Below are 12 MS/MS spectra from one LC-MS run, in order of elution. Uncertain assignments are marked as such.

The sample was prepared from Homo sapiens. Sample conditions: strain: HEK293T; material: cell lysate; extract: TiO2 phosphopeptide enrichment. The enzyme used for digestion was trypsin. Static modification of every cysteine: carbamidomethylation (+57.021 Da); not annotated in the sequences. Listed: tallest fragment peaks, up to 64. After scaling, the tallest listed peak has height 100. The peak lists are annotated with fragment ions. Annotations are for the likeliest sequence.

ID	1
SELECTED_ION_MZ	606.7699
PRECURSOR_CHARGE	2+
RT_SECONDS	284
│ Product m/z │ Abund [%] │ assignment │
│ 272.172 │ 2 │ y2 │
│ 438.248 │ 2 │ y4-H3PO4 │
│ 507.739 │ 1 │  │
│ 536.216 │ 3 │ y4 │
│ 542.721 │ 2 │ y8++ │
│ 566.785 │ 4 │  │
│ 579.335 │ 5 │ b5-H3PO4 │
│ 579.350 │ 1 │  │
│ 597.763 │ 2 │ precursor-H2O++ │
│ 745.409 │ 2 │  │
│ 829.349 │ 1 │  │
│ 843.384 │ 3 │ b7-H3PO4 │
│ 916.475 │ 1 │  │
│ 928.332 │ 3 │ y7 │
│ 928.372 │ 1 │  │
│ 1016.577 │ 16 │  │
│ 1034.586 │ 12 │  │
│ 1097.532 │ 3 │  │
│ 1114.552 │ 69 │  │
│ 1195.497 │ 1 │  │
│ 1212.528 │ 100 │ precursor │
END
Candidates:
- KRPQS[+79.9663]PS[+79.9663]PR: 90%
Explained intensity: 52%
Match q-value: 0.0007
Observed mass: 1211.525 Da

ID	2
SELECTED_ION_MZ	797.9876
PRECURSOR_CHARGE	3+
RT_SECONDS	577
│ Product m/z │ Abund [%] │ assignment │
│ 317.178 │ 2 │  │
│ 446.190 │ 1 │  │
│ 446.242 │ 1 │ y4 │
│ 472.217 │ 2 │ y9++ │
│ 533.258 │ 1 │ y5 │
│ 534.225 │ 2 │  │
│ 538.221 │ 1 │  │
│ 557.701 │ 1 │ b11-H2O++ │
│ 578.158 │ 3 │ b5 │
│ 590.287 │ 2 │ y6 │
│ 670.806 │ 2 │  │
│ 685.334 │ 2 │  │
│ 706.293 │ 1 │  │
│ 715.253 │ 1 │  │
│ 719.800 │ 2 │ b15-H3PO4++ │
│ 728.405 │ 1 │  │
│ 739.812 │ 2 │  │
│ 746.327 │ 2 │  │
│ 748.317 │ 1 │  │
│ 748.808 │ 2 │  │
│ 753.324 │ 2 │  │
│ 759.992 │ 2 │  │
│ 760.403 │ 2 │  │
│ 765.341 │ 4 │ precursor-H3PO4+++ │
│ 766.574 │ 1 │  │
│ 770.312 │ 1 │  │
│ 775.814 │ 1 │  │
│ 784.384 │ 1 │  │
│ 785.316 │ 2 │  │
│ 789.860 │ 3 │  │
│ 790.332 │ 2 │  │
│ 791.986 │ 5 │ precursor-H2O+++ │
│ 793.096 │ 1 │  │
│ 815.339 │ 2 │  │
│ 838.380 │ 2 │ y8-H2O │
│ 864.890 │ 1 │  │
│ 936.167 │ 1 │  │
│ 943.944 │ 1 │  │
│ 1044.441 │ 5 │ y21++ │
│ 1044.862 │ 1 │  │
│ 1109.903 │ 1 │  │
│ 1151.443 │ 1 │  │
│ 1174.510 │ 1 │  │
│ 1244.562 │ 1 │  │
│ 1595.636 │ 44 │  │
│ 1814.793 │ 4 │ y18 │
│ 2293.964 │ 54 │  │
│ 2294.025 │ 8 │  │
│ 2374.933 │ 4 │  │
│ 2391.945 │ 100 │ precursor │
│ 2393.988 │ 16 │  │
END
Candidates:
- S[+79.9663]HSDASVGSHSSTESEHGSSSPR: 85%
Explained intensity: 43%
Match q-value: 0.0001
Observed mass: 2390.941 Da

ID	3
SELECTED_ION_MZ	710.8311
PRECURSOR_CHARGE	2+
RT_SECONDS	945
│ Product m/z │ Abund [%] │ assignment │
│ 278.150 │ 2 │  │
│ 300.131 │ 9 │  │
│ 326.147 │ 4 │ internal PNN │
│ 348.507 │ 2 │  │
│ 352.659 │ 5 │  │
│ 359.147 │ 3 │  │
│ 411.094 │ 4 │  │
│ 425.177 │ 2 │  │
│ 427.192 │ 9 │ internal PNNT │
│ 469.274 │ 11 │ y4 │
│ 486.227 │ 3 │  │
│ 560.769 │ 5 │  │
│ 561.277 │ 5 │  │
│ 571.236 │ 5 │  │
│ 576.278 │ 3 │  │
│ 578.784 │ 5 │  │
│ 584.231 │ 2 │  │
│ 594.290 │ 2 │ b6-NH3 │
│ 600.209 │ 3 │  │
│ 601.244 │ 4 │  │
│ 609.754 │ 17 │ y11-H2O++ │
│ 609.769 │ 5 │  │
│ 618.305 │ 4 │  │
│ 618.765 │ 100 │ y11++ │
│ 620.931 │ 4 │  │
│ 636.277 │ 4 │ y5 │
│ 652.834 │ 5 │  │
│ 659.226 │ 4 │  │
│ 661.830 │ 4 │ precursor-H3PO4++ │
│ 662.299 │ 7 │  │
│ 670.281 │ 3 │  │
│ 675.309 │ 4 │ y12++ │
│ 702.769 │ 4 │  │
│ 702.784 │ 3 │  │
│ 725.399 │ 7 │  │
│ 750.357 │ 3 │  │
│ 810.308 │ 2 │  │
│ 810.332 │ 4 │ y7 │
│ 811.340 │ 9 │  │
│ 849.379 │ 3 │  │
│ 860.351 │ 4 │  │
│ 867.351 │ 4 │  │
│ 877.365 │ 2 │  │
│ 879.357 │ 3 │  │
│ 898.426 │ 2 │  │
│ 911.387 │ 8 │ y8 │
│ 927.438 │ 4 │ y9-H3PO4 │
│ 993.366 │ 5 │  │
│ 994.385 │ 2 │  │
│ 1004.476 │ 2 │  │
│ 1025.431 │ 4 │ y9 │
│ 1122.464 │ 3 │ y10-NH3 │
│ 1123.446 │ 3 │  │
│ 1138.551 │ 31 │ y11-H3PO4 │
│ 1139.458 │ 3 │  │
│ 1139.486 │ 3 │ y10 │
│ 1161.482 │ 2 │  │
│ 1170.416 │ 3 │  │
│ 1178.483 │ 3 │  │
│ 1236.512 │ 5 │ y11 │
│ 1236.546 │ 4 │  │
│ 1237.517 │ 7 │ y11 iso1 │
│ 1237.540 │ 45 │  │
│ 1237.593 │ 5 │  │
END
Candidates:
- ALPNNTSSS[+79.9663]PQPK: 95%
Explained intensity: 51%
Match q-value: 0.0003
Observed mass: 1419.648 Da

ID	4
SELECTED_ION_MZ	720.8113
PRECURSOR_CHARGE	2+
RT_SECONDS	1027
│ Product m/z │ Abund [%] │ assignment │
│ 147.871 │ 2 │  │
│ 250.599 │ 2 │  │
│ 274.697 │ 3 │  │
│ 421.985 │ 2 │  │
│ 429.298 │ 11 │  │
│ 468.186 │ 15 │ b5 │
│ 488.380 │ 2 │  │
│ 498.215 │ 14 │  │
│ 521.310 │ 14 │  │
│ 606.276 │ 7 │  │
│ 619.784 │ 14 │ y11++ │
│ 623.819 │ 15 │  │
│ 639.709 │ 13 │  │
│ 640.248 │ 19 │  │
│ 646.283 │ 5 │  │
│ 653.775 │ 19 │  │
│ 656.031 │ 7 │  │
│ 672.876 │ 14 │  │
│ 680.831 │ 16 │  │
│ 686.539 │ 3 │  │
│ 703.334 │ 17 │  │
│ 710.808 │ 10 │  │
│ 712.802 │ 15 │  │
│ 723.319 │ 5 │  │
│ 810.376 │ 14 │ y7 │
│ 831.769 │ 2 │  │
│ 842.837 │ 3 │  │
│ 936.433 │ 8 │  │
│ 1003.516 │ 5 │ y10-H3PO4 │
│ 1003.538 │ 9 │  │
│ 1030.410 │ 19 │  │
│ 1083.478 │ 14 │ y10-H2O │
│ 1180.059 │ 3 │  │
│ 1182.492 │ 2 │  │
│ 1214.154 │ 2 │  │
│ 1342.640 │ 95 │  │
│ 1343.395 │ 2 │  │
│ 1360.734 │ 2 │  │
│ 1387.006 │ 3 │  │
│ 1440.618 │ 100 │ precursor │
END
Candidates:
- SDHGAYSQS[+79.9663]PAIK: 80%
- SDHGAYS[+79.9663]QSPAIK: 10%
Observed mass: 1439.608 Da

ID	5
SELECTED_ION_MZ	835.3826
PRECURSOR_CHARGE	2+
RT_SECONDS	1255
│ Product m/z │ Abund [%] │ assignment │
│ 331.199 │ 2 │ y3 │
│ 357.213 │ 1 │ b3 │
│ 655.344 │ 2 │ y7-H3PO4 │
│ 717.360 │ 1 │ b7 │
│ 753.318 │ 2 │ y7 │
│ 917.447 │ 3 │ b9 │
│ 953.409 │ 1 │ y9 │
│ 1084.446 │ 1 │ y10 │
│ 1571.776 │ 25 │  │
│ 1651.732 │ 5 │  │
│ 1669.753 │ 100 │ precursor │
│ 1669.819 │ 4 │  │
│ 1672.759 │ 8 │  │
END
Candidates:
- KIDAGTMAEPSAS[+79.9663]PSK: 70%
- KIDAGTMAEPS[+79.9663]ASPSK: 15%
Observed mass: 1668.751 Da

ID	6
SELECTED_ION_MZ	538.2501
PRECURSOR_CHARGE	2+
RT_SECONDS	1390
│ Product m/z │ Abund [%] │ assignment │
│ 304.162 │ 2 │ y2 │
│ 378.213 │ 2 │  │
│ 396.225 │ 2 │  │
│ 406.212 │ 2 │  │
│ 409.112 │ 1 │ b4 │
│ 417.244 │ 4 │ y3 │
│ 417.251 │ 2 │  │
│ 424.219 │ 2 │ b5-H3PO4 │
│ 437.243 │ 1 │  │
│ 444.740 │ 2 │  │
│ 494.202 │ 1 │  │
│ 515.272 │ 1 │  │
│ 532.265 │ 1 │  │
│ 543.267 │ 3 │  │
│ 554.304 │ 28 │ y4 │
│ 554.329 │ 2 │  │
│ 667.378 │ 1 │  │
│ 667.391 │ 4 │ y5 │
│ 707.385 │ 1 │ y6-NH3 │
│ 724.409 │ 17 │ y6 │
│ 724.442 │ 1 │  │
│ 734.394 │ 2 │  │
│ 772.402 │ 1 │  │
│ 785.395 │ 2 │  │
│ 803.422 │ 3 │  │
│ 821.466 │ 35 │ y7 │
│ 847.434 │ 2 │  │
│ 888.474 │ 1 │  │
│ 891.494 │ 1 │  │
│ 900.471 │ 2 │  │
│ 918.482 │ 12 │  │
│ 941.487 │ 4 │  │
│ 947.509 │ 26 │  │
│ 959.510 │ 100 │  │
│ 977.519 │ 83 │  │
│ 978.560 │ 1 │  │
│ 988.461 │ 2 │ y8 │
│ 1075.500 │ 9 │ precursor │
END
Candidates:
- SS[+79.9663]PGIHLER: 80%
- S[+79.9663]SPGIHLER: 20%
Observed mass: 1074.486 Da

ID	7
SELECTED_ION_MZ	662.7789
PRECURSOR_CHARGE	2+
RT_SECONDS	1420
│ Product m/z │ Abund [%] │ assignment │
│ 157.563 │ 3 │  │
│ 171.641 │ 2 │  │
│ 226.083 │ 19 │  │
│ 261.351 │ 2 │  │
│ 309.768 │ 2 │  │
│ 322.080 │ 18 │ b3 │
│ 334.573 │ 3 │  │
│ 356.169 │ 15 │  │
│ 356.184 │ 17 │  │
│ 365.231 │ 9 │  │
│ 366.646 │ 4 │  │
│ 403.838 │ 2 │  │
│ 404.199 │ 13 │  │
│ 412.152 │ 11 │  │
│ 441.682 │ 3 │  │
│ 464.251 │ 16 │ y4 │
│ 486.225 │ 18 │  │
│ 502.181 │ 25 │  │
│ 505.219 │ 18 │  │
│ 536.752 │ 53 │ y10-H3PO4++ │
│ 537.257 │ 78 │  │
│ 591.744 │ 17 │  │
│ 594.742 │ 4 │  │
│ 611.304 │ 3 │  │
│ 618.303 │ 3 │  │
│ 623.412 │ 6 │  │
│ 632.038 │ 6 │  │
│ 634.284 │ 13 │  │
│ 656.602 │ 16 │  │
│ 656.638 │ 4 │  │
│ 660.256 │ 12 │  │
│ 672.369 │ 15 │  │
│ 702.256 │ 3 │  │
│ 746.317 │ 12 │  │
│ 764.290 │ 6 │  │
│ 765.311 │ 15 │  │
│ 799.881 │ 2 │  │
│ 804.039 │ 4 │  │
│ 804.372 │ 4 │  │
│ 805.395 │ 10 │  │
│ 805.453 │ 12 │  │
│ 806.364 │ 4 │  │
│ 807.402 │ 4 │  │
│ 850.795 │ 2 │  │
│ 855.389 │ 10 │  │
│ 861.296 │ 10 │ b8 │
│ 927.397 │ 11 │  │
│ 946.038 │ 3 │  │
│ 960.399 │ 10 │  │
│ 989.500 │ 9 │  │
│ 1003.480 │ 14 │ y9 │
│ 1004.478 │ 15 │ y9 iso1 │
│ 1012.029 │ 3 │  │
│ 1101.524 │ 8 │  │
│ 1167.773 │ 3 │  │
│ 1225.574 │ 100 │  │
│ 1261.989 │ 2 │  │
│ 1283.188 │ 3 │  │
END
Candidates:
- GPS[+79.9663]PTPEDVSMK: 90%
Explained intensity: 18%
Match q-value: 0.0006
Observed mass: 1323.543 Da

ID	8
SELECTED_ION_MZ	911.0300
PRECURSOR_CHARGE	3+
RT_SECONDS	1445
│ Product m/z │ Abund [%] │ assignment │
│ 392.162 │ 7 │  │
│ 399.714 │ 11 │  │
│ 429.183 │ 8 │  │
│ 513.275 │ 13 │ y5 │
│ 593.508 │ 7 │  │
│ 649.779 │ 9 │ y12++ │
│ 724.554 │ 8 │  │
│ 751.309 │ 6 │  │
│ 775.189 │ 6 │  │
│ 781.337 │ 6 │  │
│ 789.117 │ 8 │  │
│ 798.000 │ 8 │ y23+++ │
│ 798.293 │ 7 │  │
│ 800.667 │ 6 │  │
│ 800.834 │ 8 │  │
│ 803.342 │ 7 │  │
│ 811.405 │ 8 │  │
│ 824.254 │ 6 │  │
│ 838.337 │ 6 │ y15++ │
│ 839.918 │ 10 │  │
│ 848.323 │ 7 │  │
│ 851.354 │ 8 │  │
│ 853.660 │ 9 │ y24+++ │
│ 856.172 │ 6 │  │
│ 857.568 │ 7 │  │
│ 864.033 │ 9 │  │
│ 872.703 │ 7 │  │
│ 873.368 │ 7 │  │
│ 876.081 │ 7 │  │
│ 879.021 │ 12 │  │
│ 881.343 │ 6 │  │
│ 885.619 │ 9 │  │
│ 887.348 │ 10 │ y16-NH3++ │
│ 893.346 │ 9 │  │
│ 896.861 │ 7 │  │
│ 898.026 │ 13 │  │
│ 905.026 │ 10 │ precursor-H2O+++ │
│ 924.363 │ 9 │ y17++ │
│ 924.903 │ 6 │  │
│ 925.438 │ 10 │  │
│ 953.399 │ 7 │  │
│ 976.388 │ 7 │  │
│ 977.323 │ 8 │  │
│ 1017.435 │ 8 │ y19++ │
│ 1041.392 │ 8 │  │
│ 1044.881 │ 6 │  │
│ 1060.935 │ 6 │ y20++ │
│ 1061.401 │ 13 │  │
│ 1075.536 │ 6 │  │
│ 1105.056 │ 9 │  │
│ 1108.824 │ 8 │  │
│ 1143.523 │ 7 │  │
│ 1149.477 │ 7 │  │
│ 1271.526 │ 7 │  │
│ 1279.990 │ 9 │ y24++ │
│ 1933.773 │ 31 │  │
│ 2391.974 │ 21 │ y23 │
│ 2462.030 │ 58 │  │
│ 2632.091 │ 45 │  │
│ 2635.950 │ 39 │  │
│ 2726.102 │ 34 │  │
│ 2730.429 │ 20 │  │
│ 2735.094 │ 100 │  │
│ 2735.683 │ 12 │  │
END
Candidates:
- ATS[+79.9663]PSSSVSGDFDDGHHS[+79.9663]VSTPGPSR: 35%
- ATS[+79.9663]PSSSVSGDFDDGHHSVST[+79.9663]PGPSR: 15%
- ATS[+79.9663]PSSSVSGDFDDGHHSVS[+79.9663]TPGPSR: 10%
- ATSPSS[+79.9663]SVSGDFDDGHHS[+79.9663]VSTPGPSR: 5%
Observed mass: 2730.068 Da

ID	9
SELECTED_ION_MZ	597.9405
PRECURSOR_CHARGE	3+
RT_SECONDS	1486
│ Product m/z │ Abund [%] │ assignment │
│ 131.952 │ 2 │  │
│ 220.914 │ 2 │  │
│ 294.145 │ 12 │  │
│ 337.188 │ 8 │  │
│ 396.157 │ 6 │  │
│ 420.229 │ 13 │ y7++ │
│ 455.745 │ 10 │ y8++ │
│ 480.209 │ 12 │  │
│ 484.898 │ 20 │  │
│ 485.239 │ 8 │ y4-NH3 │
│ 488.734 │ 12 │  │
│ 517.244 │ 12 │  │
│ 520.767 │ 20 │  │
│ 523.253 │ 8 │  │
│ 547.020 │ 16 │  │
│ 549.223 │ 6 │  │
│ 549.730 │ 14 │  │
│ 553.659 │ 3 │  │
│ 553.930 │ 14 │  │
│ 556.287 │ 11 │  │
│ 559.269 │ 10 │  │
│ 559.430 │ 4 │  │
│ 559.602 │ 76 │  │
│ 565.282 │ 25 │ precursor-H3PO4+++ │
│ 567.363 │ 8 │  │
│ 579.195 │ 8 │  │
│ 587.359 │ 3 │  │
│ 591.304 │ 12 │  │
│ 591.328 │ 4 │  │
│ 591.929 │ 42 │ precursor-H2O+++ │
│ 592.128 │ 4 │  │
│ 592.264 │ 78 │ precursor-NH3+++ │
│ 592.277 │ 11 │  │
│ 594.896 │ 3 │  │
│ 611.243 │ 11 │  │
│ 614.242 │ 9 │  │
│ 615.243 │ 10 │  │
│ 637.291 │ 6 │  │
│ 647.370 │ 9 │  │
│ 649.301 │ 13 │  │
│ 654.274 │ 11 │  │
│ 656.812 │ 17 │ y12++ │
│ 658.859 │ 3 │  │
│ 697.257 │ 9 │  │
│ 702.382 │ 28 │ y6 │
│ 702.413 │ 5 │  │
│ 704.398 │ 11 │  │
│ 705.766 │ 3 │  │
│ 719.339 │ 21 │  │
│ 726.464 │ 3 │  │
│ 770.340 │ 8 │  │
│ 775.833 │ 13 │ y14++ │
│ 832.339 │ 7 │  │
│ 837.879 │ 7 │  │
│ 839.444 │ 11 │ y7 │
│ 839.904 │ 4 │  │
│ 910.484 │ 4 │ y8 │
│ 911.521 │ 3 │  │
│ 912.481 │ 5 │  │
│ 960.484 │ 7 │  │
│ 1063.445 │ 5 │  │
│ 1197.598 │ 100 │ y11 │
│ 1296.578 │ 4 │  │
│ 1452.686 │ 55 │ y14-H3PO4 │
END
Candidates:
- QLS[+79.9663]ADSAEAHSLNVNR: 90%
Explained intensity: 45%
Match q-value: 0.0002
Observed mass: 1790.800 Da

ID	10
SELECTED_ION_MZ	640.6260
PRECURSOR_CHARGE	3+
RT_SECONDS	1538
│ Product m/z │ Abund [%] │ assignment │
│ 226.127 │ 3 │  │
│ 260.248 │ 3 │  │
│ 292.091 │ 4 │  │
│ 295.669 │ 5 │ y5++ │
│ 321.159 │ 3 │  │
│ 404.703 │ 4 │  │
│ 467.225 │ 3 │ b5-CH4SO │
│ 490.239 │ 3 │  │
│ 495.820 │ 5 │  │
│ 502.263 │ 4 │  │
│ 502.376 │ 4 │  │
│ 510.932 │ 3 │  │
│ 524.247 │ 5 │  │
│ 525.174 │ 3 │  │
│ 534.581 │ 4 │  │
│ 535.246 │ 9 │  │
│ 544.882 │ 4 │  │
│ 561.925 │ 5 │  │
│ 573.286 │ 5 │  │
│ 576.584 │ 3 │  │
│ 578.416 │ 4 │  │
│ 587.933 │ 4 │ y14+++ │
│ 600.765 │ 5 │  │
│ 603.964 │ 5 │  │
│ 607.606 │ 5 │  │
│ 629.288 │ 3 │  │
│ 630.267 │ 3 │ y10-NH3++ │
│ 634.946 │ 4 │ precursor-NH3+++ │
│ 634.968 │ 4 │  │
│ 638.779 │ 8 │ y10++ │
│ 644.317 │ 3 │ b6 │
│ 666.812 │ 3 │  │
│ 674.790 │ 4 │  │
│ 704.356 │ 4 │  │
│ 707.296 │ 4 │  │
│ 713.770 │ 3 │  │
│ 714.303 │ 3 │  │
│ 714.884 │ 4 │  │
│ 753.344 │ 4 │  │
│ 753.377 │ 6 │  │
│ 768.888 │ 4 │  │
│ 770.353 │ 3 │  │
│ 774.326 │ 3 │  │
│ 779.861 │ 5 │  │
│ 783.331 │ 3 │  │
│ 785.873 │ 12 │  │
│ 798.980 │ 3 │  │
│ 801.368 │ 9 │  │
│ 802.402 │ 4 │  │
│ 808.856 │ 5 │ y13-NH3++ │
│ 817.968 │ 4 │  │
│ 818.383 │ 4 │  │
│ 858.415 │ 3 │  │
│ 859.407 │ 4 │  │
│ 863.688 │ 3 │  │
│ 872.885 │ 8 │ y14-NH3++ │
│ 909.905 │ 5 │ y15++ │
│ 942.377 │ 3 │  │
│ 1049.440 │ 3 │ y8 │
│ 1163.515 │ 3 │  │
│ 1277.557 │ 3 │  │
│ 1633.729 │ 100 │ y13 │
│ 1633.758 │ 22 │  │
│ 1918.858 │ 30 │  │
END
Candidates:
- TGQPM[+15.9949]INLY[+79.9663]TDRETGK: 80%
- TGQPM[+15.9949]INLYT[+79.9663]DRETGK: 5%
Observed mass: 1918.856 Da

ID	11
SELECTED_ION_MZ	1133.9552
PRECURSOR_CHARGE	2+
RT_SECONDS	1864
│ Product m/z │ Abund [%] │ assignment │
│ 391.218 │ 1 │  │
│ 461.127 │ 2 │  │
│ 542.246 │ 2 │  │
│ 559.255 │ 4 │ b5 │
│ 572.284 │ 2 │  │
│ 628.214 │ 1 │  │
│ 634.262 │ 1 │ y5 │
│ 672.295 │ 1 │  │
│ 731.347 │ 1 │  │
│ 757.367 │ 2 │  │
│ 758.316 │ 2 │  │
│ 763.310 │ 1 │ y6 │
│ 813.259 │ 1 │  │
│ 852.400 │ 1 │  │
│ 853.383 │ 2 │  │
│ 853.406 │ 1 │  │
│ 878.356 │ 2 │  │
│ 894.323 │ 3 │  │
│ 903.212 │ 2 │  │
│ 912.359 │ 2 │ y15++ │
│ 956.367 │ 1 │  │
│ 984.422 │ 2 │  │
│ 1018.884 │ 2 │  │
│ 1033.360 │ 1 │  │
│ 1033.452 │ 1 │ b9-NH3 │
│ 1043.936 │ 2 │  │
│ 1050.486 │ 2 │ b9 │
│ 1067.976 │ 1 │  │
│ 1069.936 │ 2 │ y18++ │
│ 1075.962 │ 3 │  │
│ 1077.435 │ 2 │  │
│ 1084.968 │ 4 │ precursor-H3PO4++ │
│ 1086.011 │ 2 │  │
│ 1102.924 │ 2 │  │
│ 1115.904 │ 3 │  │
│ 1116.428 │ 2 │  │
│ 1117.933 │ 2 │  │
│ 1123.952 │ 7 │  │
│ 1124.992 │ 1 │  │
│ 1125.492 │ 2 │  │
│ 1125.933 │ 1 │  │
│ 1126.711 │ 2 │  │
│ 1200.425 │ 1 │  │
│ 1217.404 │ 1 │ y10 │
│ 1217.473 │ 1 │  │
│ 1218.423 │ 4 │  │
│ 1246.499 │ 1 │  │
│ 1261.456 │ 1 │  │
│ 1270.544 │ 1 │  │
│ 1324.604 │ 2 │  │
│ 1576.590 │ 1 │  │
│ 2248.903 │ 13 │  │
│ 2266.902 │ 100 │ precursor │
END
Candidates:
- QPFADQSLYTADS[+79.9663]ENEEDK: 50%
- QPFADQSLYT[+79.9663]ADSENEEDK: 35%
Observed mass: 2265.896 Da

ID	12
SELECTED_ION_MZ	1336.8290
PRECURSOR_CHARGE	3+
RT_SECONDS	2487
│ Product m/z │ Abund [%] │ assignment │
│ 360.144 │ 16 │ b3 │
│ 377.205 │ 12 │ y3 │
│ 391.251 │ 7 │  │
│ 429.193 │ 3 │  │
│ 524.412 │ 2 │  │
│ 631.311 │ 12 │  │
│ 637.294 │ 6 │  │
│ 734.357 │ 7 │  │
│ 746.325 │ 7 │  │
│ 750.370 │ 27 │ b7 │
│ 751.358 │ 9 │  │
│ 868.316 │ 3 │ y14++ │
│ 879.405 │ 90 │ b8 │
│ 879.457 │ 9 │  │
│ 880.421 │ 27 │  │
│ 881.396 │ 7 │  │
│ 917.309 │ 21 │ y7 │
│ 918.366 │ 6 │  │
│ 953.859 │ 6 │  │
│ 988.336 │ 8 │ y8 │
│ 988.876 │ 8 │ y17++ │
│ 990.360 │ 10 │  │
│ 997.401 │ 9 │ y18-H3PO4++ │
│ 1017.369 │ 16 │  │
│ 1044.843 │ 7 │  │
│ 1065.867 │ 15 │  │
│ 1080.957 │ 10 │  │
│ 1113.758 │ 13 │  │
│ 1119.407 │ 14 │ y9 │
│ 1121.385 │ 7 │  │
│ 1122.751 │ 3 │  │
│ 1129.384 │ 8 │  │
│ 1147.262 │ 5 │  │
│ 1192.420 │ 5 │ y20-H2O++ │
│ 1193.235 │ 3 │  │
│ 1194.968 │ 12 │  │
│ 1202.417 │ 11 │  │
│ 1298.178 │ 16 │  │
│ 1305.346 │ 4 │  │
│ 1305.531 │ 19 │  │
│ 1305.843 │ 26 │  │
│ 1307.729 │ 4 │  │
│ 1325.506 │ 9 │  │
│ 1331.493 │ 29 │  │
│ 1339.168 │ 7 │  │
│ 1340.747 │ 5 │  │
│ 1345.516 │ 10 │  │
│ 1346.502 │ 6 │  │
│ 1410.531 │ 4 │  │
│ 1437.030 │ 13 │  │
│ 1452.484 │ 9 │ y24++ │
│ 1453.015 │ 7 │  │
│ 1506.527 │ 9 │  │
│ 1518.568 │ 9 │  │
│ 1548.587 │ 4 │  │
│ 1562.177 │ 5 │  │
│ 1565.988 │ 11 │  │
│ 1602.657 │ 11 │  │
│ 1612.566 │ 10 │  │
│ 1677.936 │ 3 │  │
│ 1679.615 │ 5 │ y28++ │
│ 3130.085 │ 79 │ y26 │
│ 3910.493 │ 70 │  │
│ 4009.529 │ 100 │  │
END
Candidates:
- EETPPPVEPEEEEDT[+79.9663]EDAGLDDWEAMAS[+79.9663]DEETEK: 85%
Explained intensity: 33%
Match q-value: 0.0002
Observed mass: 4007.465 Da